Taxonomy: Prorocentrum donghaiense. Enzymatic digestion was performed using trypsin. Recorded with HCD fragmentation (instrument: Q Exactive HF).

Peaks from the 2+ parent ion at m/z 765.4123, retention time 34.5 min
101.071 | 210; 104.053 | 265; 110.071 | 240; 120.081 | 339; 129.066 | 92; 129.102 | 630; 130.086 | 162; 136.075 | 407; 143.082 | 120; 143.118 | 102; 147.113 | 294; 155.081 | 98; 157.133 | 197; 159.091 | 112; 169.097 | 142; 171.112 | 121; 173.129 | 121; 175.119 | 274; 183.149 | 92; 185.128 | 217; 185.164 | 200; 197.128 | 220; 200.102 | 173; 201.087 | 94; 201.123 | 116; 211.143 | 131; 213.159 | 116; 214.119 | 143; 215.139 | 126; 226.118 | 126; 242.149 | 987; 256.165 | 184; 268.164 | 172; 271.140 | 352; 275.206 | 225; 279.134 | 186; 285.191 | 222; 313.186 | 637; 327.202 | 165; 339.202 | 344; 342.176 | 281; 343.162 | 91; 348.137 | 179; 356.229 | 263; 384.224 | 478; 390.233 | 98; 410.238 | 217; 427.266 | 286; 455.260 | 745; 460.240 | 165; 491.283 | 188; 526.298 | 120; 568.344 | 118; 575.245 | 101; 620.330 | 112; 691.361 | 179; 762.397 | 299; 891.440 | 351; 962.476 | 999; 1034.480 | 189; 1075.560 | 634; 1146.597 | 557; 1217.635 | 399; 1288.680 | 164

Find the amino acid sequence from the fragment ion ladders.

The uncharged mass of the precursor at m/z 765.4123 (2+) is 1528.810 Da.

With water plus a proton (19.018) as the starting point, the y ladder from the C-terminus reads:
y1 147.113: +128.095 = K
y2 275.206: +128.093 = K
y3 390.233: +115.027 = D
y4 491.283: +101.050 = T
y6 691.361: +200.078 = a gap that fits A + E, or C + P (order open)
y7 762.397: +71.036 = A
y8 891.440: +129.043 = E
y9 962.476: +71.036 = A
y10 1075.560: +113.084 = L/I
y11 1146.597: +71.037 = A
y12 1217.635: +71.038 = A
y13 1288.680: +71.045 = A
Spacing between the final y ion and MH+: 241.14 = a gap that fits L/I + Q (order open)

b series, read from the N-terminus, beginning at a proton (1.007):
b ion 129.066: +128.059 = a gap that fits Q, or A + G (order open)
b ion 242.149: +113.083 = L/I
b ion 313.186: +71.037 = A
b ion 384.224: +71.038 = A
b ion 455.260: +71.036 = A
b ion 568.344: +113.084 = L/I

Result: <128.059>LAAALAEA<200.078>TDKK, incomplete where a mass is shown. Each L may be isoleucine.

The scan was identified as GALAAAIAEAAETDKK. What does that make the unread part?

The gap of 128.059 is GA, calculated 128.059.
The gap of 200.078 is AE, calculated 200.080.
Peptide mass: 1528.810 Da (calculated).

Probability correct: 99%
Annotated peaks: 147.11: y1, 275.21: y2, 390.23: y3, 491.28: y4, 691.36: y6, 762.40: y7, 891.44: y8, 962.48: y9, 1075.56: y10, 1146.60: y11, 1217.64: y12, 1288.68: y13, 129.07: b2, 242.15: b3, 313.19: b4, 384.22: b5, 455.26: b6, 568.34: b7, 129.10: y1-18, 130.09: y1-17, 101.07: a2, 285.19: a4, 356.23: a5, 427.27: a6, 143.08: AA internal, 157.13: AL-28 internal, 185.13: AL internal, 201.09: AE internal, 214.12: AAA internal, 256.17: ALA internal, 327.20: ALAA internal, 343.16: AEAA internal